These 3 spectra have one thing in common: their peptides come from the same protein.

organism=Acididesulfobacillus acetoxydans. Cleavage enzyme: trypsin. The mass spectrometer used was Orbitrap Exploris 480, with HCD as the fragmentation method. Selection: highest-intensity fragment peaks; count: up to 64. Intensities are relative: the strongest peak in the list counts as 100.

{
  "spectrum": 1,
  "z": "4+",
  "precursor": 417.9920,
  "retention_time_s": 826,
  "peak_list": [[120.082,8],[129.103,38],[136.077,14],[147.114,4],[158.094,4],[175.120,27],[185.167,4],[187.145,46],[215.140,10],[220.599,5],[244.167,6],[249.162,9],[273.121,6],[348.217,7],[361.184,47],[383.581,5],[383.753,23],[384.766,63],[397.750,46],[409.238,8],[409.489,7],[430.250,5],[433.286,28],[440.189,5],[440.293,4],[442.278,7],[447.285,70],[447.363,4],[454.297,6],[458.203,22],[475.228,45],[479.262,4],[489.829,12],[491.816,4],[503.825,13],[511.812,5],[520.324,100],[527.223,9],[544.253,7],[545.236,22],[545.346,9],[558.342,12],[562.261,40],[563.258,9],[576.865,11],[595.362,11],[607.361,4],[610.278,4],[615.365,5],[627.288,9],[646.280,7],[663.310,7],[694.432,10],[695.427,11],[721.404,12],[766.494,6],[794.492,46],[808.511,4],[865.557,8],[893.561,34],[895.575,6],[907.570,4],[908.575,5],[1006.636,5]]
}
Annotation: 158.094 y1-NH3 | 175.120 y1 | 187.145 LT-CO internal | 215.140 LT internal | 273.121 y5-NH3++ | 348.217 b6++ | 361.184 y3 | 397.750 b7++ | 447.285 b8++ | 458.203 y4-NH3 | 475.228 y4 | 503.825 b9++ | 544.253 y5-H2O | 545.236 y5-NH3 | 545.346 b10-H2O++ | 562.261 y5 | 646.280 y6-NH3 | 663.310 y6 | 695.427 b6 | 766.494 a7 | 794.492 b7 | 893.561 b8 | 1006.636 b9
Top hit: AKERPLVVLTSNGER
Estimated confidence: very high

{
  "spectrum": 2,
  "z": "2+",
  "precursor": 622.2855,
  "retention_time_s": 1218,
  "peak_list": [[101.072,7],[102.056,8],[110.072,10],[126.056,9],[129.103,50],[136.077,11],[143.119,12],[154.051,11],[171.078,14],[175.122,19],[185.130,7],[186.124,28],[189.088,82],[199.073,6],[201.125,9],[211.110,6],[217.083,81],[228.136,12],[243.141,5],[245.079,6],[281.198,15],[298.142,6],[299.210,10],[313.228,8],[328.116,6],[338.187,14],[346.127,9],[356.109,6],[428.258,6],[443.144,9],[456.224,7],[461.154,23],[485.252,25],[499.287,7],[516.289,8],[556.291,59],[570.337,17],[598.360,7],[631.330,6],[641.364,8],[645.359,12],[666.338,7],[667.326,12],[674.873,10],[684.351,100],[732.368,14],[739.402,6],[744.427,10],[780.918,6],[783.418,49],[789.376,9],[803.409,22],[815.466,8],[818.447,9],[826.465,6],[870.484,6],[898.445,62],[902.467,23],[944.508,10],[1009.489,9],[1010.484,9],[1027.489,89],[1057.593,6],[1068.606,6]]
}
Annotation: 101.072 Imm-Q | 102.056 Imm-E | 136.077 Imm-Y | 175.122 y1 | 189.088 a2 | 199.073 b2-H2O | 217.083 b2 | 228.136 VQ internal | 245.079 ED internal | 328.116 b3-H2O | 338.187 y2 | 346.127 b3 | 443.144 b4-H2O | 461.154 b4 | 485.252 y3 | 556.291 y4 | 667.326 y5-NH3 | 684.351 y5 | 783.418 y6 | 898.445 y7 | 1027.489 y8
Top hit: SEEDVQAFYR
Estimated confidence: very high
Probable co-eluting peptide: GKIEAVGGKVEVG/2 at m/z 621.86, with 186.124 b2 | 299.210 b3 | 499.287 b5 | 598.360 b6 | 645.359 y7 | 744.427 y8 | 815.466 y9 | 944.508 y10 | 1057.593 y11 | 1068.606 b11

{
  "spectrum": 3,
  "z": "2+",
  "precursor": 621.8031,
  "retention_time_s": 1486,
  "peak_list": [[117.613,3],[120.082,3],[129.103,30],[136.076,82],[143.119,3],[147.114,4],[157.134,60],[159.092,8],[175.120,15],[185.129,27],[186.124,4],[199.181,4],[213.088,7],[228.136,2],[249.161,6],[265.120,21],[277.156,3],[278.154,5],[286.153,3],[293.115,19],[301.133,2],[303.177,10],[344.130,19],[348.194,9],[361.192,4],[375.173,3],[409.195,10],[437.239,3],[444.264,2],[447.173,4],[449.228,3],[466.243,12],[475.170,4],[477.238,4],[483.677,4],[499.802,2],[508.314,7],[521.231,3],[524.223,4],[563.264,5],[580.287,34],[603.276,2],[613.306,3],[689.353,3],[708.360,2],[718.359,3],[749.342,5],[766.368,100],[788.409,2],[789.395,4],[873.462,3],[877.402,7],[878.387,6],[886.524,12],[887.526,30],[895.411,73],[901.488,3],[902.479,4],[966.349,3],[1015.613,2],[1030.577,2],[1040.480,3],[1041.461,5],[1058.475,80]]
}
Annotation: 136.076 Imm-Y | 157.134 a2 | 159.092 Imm-W | 175.120 y1 | 185.129 b2 | 249.161 LY-CO internal | 265.120 YE-CO internal | 277.156 LY internal | 286.153 y2-NH3 | 293.115 YE internal | 301.133 WN internal | 303.177 y2 | 348.194 b3 | 375.173 y5-NH3++ | 466.243 y3 | 477.238 b4 | 521.231 y7-NH3++ | 563.264 y4-NH3 | 580.287 y4 | 749.342 y5-NH3 | 766.368 y5 | 877.402 y6-H2O | 878.387 y6-NH3 | 895.411 y6 | 1058.475 y7
Top hit: ALYEWNYQR
Estimated confidence: very high

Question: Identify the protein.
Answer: ATPase associated with various cellular activities AAA 5 (DEACI_0222, A0A8S0X701).

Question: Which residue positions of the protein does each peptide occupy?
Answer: ALYEWNYQR (76-84), AKERPLVVLTSNGER (159-173), SEEDVQAFYR (267-276).

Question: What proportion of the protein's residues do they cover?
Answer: Coverage by residue: 34 of 315 (11%).